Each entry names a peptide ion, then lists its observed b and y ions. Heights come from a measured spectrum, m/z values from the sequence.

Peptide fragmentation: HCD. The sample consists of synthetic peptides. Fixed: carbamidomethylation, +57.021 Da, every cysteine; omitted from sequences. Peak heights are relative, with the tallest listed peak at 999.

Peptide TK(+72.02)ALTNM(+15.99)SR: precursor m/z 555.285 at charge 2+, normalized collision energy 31
175.119 167 y1
262.151 93 y2
302.171 696 b2
373.208 570 b3
409.186 55 y3
504.761 42 y8²⁺
523.229 184 y4
624.277 271 y5
701.383 3 b6
737.361 390 y6
808.398 999 y7
1008.514 18 y8

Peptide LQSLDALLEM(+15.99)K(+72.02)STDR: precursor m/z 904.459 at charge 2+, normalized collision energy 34
175.119 999 y1
242.150 464 b2
329.182 328 b3
478.226 125 y4
678.342 111 y5
825.377 122 y6
954.420 171 y7
1067.504 306 y8
1180.588 140 y9
1251.625 204 y10
1366.652 199 y11
1566.768 181 y13

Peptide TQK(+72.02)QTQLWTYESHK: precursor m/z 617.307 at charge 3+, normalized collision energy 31
147.113 999 y1
230.114 151 b2
284.172 88 y2
330.172 182 b5²⁺
332.158 44 y5²⁺
371.204 60 y3
382.682 48 y6²⁺
394.201 17 b6²⁺
430.230 89 b3
450.743 11 b7²⁺
475.722 35 y7²⁺
500.246 68 y4
532.264 83 y8²⁺
558.288 117 b4
659.336 55 b5
663.310 216 y5
764.357 352 y6
783.875 6 b12²⁺
787.394 238 b6
810.904 16 y12²⁺
900.479 34 b7
950.437 122 y7
1063.521 66 y8
1292.627 22 y10

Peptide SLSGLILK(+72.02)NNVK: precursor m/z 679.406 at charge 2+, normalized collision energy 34
147.113 169 y1
201.123 472 b2
246.181 62 y2
288.155 77 b3
345.177 133 b4
360.224 130 y3
450.779 43 y7²⁺
458.261 127 b5
474.267 386 y4
571.345 64 b6
674.383 581 y5
787.467 999 y6
900.551 804 y7
1013.635 99 y8
1070.657 211 y9
1157.689 575 y10

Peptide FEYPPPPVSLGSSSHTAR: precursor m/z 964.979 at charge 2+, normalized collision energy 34
175.119 182 y1
277.118 352 b2
440.182 77 b3
571.295 32 y5
599.812 123 y12²⁺
634.287 35 b5
648.339 999 y13²⁺
696.865 606 y14²⁺
745.392 595 y15²⁺
802.380 151 y8
915.464 44 y9
1002.496 212 y10
1101.565 66 y11
1198.617 325 y12
1295.670 538 y13
1392.723 666 y14
1489.776 154 y15

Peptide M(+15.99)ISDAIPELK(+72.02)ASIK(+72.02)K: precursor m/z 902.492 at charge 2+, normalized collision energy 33
147.113 49 y1
261.127 172 b2
347.229 90 y2
348.159 60 b3
460.313 27 y3
463.186 128 b4
534.223 305 b5
547.345 97 y4
579.342 39 y9²⁺
618.382 99 y5
647.307 47 b6
744.360 8 b7
818.498 55 y6
931.582 64 y7
1060.625 16 y8
1157.678 999 y9
1186.602 17 b10
1270.762 79 y10
1341.799 42 y11
1456.826 36 y12
1543.858 94 y13

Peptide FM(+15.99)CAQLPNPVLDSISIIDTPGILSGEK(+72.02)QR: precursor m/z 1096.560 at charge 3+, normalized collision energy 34
175.119 329 y1
503.294 182 y3
578.820 196 y10²⁺
689.358 212 y5
776.390 398 y6
889.474 283 y7
1002.558 92 y8
1059.579 222 y9
1156.632 999 y10
1257.680 327 y11
1372.707 429 y12
1485.791 240 y13

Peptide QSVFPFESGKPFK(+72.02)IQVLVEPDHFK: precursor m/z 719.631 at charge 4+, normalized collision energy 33
147.113 223 y1
216.098 176 b2
294.181 111 y2
315.166 289 b3
322.164 48 y5²⁺
431.240 266 y3
436.219 47 y7²⁺
462.235 159 b4
542.295 31 y9²⁺
546.267 53 y4
559.287 59 b5
598.314 30 b15³⁺
643.320 999 y5
662.867 51 y11²⁺
676.338 205 b12²⁺
772.362 404 y6
776.396 48 b13²⁺
835.398 118 b7
871.431 719 y7
884.985 51 y14²⁺
984.515 558 y8
1083.583 315 y9
1085.581 118 y18²⁺
1159.115 56 y19²⁺
1211.642 172 y10
1324.726 85 y11
1351.668 41 b12
1768.963 36 y14

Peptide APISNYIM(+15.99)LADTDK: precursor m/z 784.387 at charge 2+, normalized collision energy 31
147.113 999 y1
169.097 658 b2
262.140 106 y2
282.181 447 b3
363.187 100 y3
369.213 329 b4
478.214 196 y4
549.251 162 y5
646.320 239 b6
662.336 317 y6
700.342 44 y12²⁺
748.869 37 y13²⁺
759.404 977 b7
809.371 205 y7
906.439 26 b8
922.455 254 y8
1085.518 36 y9
1199.561 72 y10
1205.587 31 b11
1286.593 530 y11
1306.635 24 b12
1399.677 94 y12

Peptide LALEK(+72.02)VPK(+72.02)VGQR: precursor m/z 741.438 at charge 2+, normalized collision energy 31
175.119 220 y1
185.128 267 b2
298.213 67 b3
303.178 10 y2
360.199 87 y3
378.722 44 y6²⁺
427.255 56 b4
428.256 43 y7²⁺
459.267 76 y4
512.308 4 b8²⁺
590.353 6 b10²⁺
592.835 18 y9²⁺
627.371 101 b5
649.377 22 y10²⁺
659.383 29 y5
726.440 64 b6
756.436 999 y6
823.492 7 b7
855.505 263 y7
1055.621 204 y8
1122.677 3 b9
1184.663 74 y9
1297.747 48 y10